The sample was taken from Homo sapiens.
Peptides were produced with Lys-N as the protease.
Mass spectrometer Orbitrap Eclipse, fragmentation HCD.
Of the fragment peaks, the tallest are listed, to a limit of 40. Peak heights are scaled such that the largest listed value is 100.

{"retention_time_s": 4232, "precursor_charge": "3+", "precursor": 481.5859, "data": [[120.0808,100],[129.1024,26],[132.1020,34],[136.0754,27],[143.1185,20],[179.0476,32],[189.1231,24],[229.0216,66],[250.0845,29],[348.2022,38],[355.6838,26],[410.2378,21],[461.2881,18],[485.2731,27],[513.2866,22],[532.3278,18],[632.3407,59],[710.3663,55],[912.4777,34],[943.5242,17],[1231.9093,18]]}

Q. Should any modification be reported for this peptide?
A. Modified: yes (deamidation on N4 and carbamidomethylation on C13).

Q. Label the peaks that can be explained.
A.
mz,ion
179.0476,y1 +C(+57.02)
250.0845,y2 +A
710.3663,y6
355.6838,y6 2+
485.2731,b5
632.3407,b6 +F
943.5242,b9 +TPL
410.2378,b4-H2O
348.2022,PLH internal
461.2881,PLHI internal
532.3278,PLHIA internal
120.0808,Imm-F

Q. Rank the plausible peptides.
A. KALN(+0.98)GFTPLHIAC(+57.02), probability 90%

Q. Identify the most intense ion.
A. m/z 120.0808 represents Imm-F, namely the immonium ion of phenylalanine.

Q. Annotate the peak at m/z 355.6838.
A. The signal at m/z 355.6838 corresponds to y6 2+, namely the last 6 residues (PLHIAC), charge 2+.

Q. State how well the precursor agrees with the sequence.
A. Theoretical m/z 481.5869; mass error -2.0 ppm.